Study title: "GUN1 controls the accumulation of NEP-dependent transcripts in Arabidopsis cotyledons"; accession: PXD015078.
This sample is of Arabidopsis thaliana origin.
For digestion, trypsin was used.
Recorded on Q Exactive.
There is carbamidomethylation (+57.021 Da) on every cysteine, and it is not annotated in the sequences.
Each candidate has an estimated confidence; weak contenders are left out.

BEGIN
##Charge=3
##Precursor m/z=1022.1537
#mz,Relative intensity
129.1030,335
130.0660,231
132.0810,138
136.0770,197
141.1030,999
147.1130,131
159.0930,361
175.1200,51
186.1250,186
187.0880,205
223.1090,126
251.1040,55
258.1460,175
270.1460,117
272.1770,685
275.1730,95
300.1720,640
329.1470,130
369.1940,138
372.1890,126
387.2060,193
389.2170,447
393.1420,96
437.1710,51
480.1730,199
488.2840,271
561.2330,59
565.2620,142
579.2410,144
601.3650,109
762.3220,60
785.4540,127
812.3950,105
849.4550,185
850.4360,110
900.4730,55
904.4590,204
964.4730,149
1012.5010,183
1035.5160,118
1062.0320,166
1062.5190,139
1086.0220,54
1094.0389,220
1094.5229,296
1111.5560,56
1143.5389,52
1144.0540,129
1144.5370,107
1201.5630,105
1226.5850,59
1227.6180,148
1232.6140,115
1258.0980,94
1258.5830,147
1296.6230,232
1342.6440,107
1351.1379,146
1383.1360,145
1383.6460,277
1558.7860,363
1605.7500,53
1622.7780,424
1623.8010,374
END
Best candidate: IWSYNDVYTDGKPTQGGFADTM[+15.9949]IVNQK (prob. 99%)
Modified residues: oxidation on M22; Intensity explained: 66%; Backbone bonds with an ion: 17 of 26; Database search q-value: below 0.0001; Protein match: Cinnamyl alcohol dehydrogenase 4 (CAD4, P48523); Residues: 119-145; Species: Arabidopsis thaliana; Neutral mass: 3063.439 Da; Order not shown by the fragments: I1-W2, N5-D6, T9-D10, G11-K12, P13-Q15, G16-F18, T21-M22
What each peak is:
- 129.1030: y1-H2O
- 136.0770: immonium Y
- 147.1130: y1
- 159.0930: immonium W
- 186.1250: int GK
- 223.1090: int SY-CO
- 251.1040: int SY
- 258.1460: y2-NH3
- 272.1770: a2
- 275.1730: y2
- 300.1720: b2
- 329.1470: int NDV
- 369.1940: b3-H2O
- 372.1890: y3-NH3
- 387.2060: b3
- 389.2170: y3
- 393.1420: int YND
- 437.1710: int YTDG
- 480.1730: int SYND
- 488.2840: y4
- 601.3650: y5
- 762.3220: b6-NH3
- 785.4540: y7-CH4SO
- 849.4550: y7
- 904.4590: y17 2+
- 964.4730: y8
- 1012.5010: y19 2+
- 1035.5160: y9
- 1062.0320: y20-CH4SO 2+
- 1094.0389: y20 2+
- 1111.5560: y21-CH4SO 2+
- 1143.5389: y21 2+
- 1258.0980: y23 2+
- 1296.6230: y12
- 1351.1379: y25-CH4SO 2+
- 1383.1360: y25 2+
- 1383.6460: y25 2+ iso1
- 1558.7860: y15-CH4SO
- 1605.7500: y15-NH3
- 1622.7780: y15